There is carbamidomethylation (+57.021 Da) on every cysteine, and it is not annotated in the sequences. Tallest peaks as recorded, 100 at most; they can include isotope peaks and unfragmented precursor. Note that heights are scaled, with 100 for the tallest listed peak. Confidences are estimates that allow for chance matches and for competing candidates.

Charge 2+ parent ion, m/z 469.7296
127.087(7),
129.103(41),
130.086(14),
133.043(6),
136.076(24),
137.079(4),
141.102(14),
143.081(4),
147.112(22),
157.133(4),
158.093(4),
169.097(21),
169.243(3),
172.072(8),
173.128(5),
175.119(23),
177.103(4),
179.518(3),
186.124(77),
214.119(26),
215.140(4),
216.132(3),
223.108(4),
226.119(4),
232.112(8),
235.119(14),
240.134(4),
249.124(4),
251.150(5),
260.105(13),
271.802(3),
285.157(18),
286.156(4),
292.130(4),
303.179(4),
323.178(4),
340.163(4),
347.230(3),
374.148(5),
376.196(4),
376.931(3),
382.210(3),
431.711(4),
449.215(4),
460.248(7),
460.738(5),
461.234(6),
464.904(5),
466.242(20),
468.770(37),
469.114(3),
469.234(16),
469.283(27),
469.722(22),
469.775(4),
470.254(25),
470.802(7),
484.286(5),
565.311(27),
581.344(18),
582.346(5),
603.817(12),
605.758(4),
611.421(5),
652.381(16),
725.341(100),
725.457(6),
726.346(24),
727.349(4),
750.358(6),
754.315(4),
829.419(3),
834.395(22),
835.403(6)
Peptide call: NVCVYQR [99%]
PTMs: only the fixed ones
Elemental formula: C39H63N13O12S
Calculated mass: 937.4440 Da
Mass error: +0.7 ppm
Share of listed intensity explained: 42%
Bond coverage: 5 of 6
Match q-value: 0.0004
Protein match: Asparagine--tRNA ligase, cytoplasmic (asnS1, Q554D9)
Taxon: Dictyostelium discoideum
Neutral mass: 937.445 Da
Fragment matches:
725.341: y(5)
186.124: a(2)
565.311: y(4)
214.119: b(2)
726.346: y(5) M+1
136.076: immonium Y
175.119: y(1)
466.242: y(3)
260.105: internal-VC
232.112: internal-VC-CO
133.043: immonium C(cam)
374.148: b(3)
158.093: y(1)-NH3
727.349: y(5) M+2
292.130: internal-YQ
449.215: y(3)-NH3
303.179: y(2)
137.079: immonium Y M+1
Probable co-eluting peptide: NGLAPHLSK [z=2] - y(1) 147.112, b(2) 172.072, b(3) 285.157, y(3) 347.230, y(4) 484.286, y(5) 581.344, y(6) 652.381

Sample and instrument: This one is from Dictyostelium discoideum. Conditions of this sample: strain: AX3; genotype: wild type; treatment: immunoprecipitation with anti-O-Ser-fucose antibody; extract: anti-FOS immunoprecipitate. The proteins had been digested by trypsin. These are HCD spectra acquired on Q Exactive Plus.